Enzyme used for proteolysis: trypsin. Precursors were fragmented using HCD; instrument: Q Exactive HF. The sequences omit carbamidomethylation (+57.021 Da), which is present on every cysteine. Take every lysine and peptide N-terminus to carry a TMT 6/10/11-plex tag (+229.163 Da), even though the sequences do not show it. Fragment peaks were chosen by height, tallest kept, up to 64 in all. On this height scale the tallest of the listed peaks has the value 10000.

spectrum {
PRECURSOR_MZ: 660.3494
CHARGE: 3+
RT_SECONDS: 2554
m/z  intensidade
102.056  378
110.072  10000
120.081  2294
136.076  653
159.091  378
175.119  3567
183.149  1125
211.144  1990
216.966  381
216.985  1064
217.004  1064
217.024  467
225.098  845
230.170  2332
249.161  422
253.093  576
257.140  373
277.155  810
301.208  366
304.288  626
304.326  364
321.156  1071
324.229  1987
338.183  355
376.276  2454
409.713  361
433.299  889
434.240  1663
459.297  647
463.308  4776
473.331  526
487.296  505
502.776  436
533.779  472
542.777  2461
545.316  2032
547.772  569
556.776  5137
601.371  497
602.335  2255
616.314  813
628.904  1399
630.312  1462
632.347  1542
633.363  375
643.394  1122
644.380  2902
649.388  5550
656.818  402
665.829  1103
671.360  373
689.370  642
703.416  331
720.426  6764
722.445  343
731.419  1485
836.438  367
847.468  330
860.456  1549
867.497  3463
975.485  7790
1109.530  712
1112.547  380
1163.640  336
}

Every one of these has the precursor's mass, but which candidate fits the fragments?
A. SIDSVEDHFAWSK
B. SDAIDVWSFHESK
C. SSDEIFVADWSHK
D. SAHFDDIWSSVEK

Candidate A. Count of matched b and y ions: 15 for A, 2 for B, 1 for C and 1 for D.

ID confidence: almost certain, 99%
Peak labels:
immonium E: 102.056
immonium H: 110.072
immonium F: 120.081
immonium W: 159.091
internal DH-28: 225.098
cleaved tag: 230.170
internal DH: 253.093
y1: 376.276
y2: 463.308
y6^2+: 502.776
b3: 545.316
b8-18^2+: 547.772
b8^2+: 556.776
b9^2+: 630.312
b4: 632.347
y3: 649.388
b10-18^2+: 656.818
b10^2+: 665.829
a5: 703.416
y4: 720.426
b5: 731.419
b6: 860.456
y5: 867.497
b7: 975.485
b8: 1112.547